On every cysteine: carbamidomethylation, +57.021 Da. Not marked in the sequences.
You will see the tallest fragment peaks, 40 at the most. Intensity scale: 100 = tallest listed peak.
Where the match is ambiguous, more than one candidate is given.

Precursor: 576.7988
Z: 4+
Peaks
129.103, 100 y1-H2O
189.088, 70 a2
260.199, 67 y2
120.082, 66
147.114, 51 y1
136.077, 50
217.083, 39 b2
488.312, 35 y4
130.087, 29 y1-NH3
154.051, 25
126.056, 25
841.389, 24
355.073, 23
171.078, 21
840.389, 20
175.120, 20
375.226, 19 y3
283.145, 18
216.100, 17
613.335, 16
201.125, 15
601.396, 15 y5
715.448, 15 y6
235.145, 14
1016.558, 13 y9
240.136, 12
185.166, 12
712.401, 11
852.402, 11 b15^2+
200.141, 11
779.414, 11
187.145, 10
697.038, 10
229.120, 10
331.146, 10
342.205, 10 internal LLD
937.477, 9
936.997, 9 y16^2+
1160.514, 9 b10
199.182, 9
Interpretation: SESQKEEENVKETANLLDIK
Estimated confidence: very high, 99%
Mods: none; Mass error: +7.3 ppm; Bond coverage: 10 of 19; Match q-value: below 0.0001; Protein's organism: Arabidopsis thaliana; Precursor neutral mass: 2303.166 Da; Residues whose order the peaks leave open: S1-E2, S3-Q4, K5-V10, E12-A14

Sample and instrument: This one is from Arabidopsis thaliana. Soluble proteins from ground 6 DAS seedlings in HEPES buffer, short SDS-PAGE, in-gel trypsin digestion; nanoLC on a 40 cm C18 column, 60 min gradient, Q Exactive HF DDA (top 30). Sample conditions: strain: Col-0; genotype: wild type; material: seedlings (cotyledons); treatment: lincomycin; time: 6 days after sowing; extract: soluble protein fraction. Digestion enzyme: trypsin.